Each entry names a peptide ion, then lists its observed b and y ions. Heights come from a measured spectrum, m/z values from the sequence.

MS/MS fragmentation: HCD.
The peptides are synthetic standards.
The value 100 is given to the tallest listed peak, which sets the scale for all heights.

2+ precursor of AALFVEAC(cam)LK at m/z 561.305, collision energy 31
143.081(57) (b2)
147.113(100) (y1)
256.166(87) (b3)
260.197(36) (y2)
360.191(58) (y6^2)
403.234(3) (b4)
420.228(28) (y3)
433.726(7) (y7^2)
490.268(10) (y8^2)
491.265(53) (y4)
502.302(15) (b5)
525.786(4) (y9^2)
620.307(44) (y5)
631.345(17) (b6)
702.382(9) (b7)
719.376(62) (y6)
866.444(55) (y7)
979.528(9) (y8)

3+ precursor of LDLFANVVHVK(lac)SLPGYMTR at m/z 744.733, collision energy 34
175.119(38) (y1)
229.118(76) (b2)
276.167(4) (y2)
342.202(25) (b3)
362.676(12) (y6^2)
407.207(6) (y3)
570.270(4) (y4)
627.292(12) (y5)
680.856(58) (y11^2)
724.345(96) (y6)
730.390(12) (y12^2)
836.946(23) (y14^2)
837.429(33) (y7)
872.464(47) (y15^2)
924.461(48) (y8)
945.998(37) (y16^2)
1002.540(12) (y17^2)
1060.054(8) (y18^2)
1124.577(100) (y9)
1223.645(67) (y10)
1360.704(70) (y11)
1459.773(31) (y12)

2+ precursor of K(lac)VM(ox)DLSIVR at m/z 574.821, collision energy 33
175.119(100) (y1)
274.187(8) (y2)
300.192(8) (b2)
474.303(7) (y4)
587.388(8) (y5)
702.414(14) (y6)
849.450(25) (y7)
948.518(8) (y8)

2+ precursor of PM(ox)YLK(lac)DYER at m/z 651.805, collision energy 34
175.119(100) (y1)
245.095(41) (b2)
304.162(6) (y2)
408.159(9) (b3)
467.225(28) (y3)
582.252(19) (y4)
782.368(40) (y5)
895.452(31) (y6)
1058.515(69) (y7)
1205.551(10) (y8)